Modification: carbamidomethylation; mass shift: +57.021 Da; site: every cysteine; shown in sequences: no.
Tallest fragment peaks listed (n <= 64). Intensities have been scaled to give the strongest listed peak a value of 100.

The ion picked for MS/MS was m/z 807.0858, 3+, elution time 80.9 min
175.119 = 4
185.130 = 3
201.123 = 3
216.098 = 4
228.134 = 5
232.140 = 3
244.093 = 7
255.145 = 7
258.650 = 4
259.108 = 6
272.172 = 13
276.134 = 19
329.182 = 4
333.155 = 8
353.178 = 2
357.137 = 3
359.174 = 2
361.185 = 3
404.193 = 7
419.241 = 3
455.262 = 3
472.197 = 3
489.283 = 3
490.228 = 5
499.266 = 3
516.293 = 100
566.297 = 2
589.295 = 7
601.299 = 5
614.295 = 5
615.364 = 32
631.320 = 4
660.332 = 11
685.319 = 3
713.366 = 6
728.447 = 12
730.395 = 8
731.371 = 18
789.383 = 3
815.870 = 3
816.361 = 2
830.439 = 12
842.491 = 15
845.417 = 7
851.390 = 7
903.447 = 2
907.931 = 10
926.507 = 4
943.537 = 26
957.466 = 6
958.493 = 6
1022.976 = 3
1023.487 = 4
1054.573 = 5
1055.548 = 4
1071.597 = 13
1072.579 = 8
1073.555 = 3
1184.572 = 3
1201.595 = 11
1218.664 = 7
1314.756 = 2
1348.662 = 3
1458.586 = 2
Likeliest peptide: FQGALNVDLNEFQTNLVPFPR, confident
Formula: C111H167N29O32 | Cleavages seen: 17 of 20 | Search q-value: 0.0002 | From protein: Tubulin alpha chain (PSYICH_LOCUS1692, A0A9P0G739) | Protein positions: 240-260 | Protein's organism: Psylliodes chrysocephalus | Measured neutral mass: 2418.236 Da | Order not fixed by the main ion series: F1-Q2, L5-N6, N10-E11
Fragment assignments: y1 at 175.12 | internal-AL at 185.13 | internal-TN at 216.10 | internal-LN at 228.13 | internal-NE at 244.09 | y2-NH3 at 255.15 | y4 2+ at 258.65 | b2-NH3 at 259.11 | y2 at 272.17 | b2 at 276.13 | internal-TNL at 329.18 | b3 at 333.16 | b4 at 404.19 | y3 at 419.24 | b5-H2O at 499.27 | y4 at 516.29 | b6-NH3 at 614.30 | y5 at 615.36 | b6 at 631.32 | b7-NH3 at 713.37 | y6 at 728.45 | b7 at 730.40 | y12 2+ at 731.37 | y7 at 842.49 | b8 at 845.42 | y8-NH3 at 926.51 | y8 at 943.54 | b9 at 958.49 | y9-NH3 at 1054.57 | y9 at 1071.60 | b11-NH3 at 1184.57 | b11 at 1201.60 | y10 at 1218.66 | b12 at 1348.66

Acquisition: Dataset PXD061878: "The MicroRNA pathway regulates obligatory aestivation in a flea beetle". Organism: Psylliodes chrysocephalus. Experimental condition: material: whole body, adult females (pool of 4). The sample was digested using trypsin. Tandem mass spectra were obtained on Q Exactive by means of HCD fragmentation.